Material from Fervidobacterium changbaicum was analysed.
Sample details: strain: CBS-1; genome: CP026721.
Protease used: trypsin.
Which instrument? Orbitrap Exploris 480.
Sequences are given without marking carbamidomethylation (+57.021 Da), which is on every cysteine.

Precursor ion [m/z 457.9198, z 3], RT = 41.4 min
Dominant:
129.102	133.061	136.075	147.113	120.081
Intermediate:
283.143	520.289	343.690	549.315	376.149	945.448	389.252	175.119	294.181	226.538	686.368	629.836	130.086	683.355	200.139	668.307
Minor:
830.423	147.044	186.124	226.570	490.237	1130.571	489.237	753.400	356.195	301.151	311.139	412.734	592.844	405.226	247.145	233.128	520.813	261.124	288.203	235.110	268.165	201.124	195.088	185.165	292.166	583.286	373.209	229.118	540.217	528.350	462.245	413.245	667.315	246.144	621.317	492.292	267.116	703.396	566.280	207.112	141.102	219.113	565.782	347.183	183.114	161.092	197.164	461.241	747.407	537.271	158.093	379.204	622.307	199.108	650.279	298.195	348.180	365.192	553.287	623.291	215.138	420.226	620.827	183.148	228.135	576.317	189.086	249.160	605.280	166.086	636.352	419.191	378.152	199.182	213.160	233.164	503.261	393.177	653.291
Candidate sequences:
1) LKGKDFYMTLR - almost certain
Elemental formula: C63H102N16O16S; Intensity explained: 28%; Cleavages seen: 10 of 10; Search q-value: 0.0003; Species: Fervidobacterium changbaicum; Order taken from the database: none
Assigned peaks: 136.075 is imm. Y; 120.081 is imm. F; 520.289 is y_4; 945.448 is y_7; 389.252 is y_3; 175.119 is y_1; 629.836 is y_10^2; 683.355 is y_5; 830.423 is y_6; 186.124 is y_3-H2O^2; 1130.571 is y_9; 301.151 is GKD internal; 288.203 is y_2; 621.317 is y_10-NH3^2; 566.280 is y_9^2 isotope; 141.102 is b_3-H2O^2; 565.782 is y_9^2; 537.271 is y_8^2; 158.093 is y_1-NH3; 420.226 is y_10^3; 620.827 is y_10-H2O^2; 503.261 is y_4-NH3